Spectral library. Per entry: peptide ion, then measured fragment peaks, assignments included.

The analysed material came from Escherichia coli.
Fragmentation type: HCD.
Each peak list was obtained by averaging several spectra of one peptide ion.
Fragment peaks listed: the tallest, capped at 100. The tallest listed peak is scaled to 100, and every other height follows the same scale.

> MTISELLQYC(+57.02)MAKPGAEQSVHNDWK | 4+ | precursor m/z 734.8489
  1367.6344,100.0 [y12]
  333.1921,92.9 [y2]
  233.0955,80.1 [b2]
  215.0850,77.4 [b2-H2O]
  205.1006,74.2 [a2]
  1010.9545,71.0 [y17++]
  217.0820,70.8 [internal SE]
  684.3192,45.6 [y12++]
  929.4205,45.2 [y16++]
  328.1689,42.2 [b3-H2O]
  699.3204,35.2 [y5]
  1066.4727,35.0 [y18-NH3++]
  1074.9830,35.0 [y18++]
  242.1500,33.4 [internal LQ]
  312.1553,32.5
  215.1391,29.0 [internal TI]
  1131.5249,28.7 [y19++]
  1035.4485,28.1
  711.3186,27.1
  562.2607,24.3
  363.1155,22.1 [internal C(+57.02)MA]
  849.4063,20.8 [y15++]
  324.1014,19.5 [internal YC(+57.02)]
  748.3680,19.3 [y13++]
  435.1331,18.2
  885.4205,18.2 [y7]
  243.1335,16.1 [internal EL]
  783.8862,15.8 [y14++]
  331.1707,15.2
  710.9867,14.5
  455.1418,14.5 [internal YC(+57.02)M]
  656.3415,14.2
  355.2341,14.2 [internal LLQ]
  657.3296,14.1 [b6-H2O]
  526.1750,14.0 [internal YC(+57.02)MA]
  227.1755,13.7 [internal LL]
  900.3796,13.1
  1002.4428,12.3 [y17-NH3++]
  1350.6138,12.2 [y12-NH3]
  367.1359,11.8 [internal HND]
  1296.1104,11.8 [y22++]
  544.2406,11.7 [b5-H2O]
  675.3261,11.6
  316.1656,11.6 [y2-NH3]
  302.1715,11.1 [internal TIS]
  292.0786,10.9 [internal C(+57.02)M]
  1188.0682,10.6 [b21++]
  798.3896,10.5 [y6]
  965.4336,10.5
  844.8615,10.5
  1013.4759,10.5 [y8]
  425.2398,10.4
  1270.5828,10.4 [y11]
  413.2031,10.4
  1065.9803,10.0 [y18-H2O++]
  415.2552,9.8
  229.1183,9.8
  717.3261,9.7
  920.9127,9.5 [y16-NH3++]
  806.3899,9.3
  225.1233,9.3 [internal EL-H2O]
  284.1607,9.2 [internal TIS-H2O]
  1495.7266,9.1 [y13]
  288.1708,9.0
  1130.5143,8.9
  433.2115,8.8 [b4]
  264.1344,8.8 [internal QY-CO]
  448.2188,8.7 [y3]
  1142.5234,8.6 [y9]
  415.2004,8.5 [b4-H2O]
  346.1792,8.4 [b3]
  566.1741,8.3
  1349.6263,8.2 [y12-H2O]
  637.2117,8.2
  571.3089,8.1
  452.1596,7.7 [internal QYC(+57.02)]
  920.4197,7.7 [y16-H2O++]
  405.2142,7.6 [a4]
  908.8904,7.5
  292.1292,7.1 [internal QY]
  355.1622,6.1 [internal PGAE]
  431.1591,5.8
  247.1079,5.4
  226.1190,4.8 [internal PGA]
Estimated confidence: almost certain

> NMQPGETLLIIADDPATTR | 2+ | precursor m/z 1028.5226
  545.3059,100.0 [y5]
  1682.9026,67.7 [y16]
  959.4817,49.3 [y9]
  1072.5663,37.4 [y10]
  374.1499,33.8 [b3]
  846.3968,33.3 [y8]
  1185.6526,27.4 [y11]
  660.3327,20.7 [y6]
  246.0911,19.2 [b2]
  218.0965,18.8 [a2]
  611.3423,16.8 [internal PGETLL]
  1399.7842,14.5 [y13]
  170.0929,12.4
  1298.7386,11.9 [y12]
  775.3596,11.7 [y7]
  724.4266,10.9
  498.2579,9.8 [internal PGETL]
  896.9780,8.9 [y17-H2O++]
  175.1195,8.9 [y1]
  841.9536,8.0 [y16++]
  357.1231,7.7 [b3-NH3]
  263.1174,7.2
  480.2470,6.5 [y9++]
  583.3439,6.5
  984.4768,6.3 [b9]
  367.1620,6.0
  1585.8452,5.4 [y15]
  591.2738,5.2
  593.3313,4.6 [y11++]
  215.1396,4.5 [internal TL]
  340.0967,4.5
  837.5095,4.2
  967.4615,4.1 [b9-NH3]
  298.0860,4.1
  470.2628,4.0
  356.1395,4.0 [b3-H2O]
  147.1130,3.9
  211.1443,3.8
  722.3746,3.7
  197.1288,3.6 [internal TL-H2O]
  1665.8820,3.6 [y16-NH3]
  260.1069,3.6 [internal MQ]
  478.1933,3.5
  226.1193,3.4 [internal QP]
  229.0644,3.2 [b2-NH3]
  155.0818,3.1 [internal PG]
  609.2885,3.1
  496.2046,3.0
  339.1125,2.8
  228.1344,2.8
  276.1676,2.7 [y2]
Estimated confidence: almost certain

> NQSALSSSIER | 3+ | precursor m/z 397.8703
  175.1192,100.0 [y1]
  304.1620,85.3 [y2]
  504.2787,75.2 [y4]
  395.2039,75.1
  120.0810,74.5
  567.2543,68.4
  136.0756,66.9
  417.2465,62.6 [y3]
  243.1091,50.2 [b2]
  110.0715,49.8
  591.3080,48.7 [y5]
  129.1025,46.5
  199.1803,45.6
  441.2205,44.7
  642.3201,39.0
  588.2886,37.0
  179.0819,36.9
  312.1302,36.6 [b3-H2O]
  383.1661,35.3 [b4-H2O]
  244.1655,31.2
  186.0872,30.1
  173.1286,29.8
  132.0767,28.7
  678.3396,28.5 [y6]
  147.1131,27.6
  197.1285,25.9
  680.3354,25.4
  267.1090,24.8
  155.0704,24.5
  221.1153,23.1
  524.2440,22.7
  226.0827,22.2 [b2-NH3]
  299.1131,22.2
  102.0550,20.1 [immonium E]
  129.0659,19.4
  158.0922,19.4 [y1-NH3]
  283.1428,19.0
  294.6480,18.0
  389.6808,18.0
  130.0862,17.9
  376.1770,16.8
  147.0762,14.6
  366.1398,14.4
  287.1353,14.4 [y2-NH3]
  330.1419,14.4 [b3]
  249.0978,14.2
  284.1241,13.5
  322.1873,13.5
  555.2886,13.4
  244.1299,13.2 [y4-NH3++]
  269.1246,13.2
  183.1137,12.6
  286.1499,12.6 [y2-H2O]
  159.0760,12.4
  187.1077,12.1
  143.1177,11.9
  184.0721,11.2
  370.2545,11.1
  198.0869,10.8
  401.1779,7.5 [b4]
  112.0873,7.0 [immonium R-NH3]
  660.3284,6.8 [y6-H2O]
  127.0866,6.6
  157.1335,6.6
  389.1682,6.5
  209.1259,6.2 [y3++]
  115.0866,6.1
  101.0712,6.0 [immonium Q]
  295.1039,5.7
  285.1565,5.7
  209.0559,5.4
  270.1456,5.4
  181.0613,5.3
  131.0816,5.3
  169.0966,5.1
  540.2591,5.1
  297.1213,5.1
  268.0912,5.0
  380.1949,5.0
  240.1333,5.0
  127.0501,4.9
  175.0722,4.8
  226.1183,4.7
  338.1818,4.7
  185.1639,4.6
  215.1399,4.6
  141.1021,4.6
  177.1016,4.5
  204.1349,4.5
  573.2973,4.4 [y5-H2O]
  521.7452,4.4
  239.1143,4.4
  296.0884,4.3
  115.0508,4.3
  141.0657,4.1
  228.1348,4.1
  503.2632,4.1
  240.0973,4.0
  232.1398,4.0
  155.1182,4.0
Estimated confidence: almost certain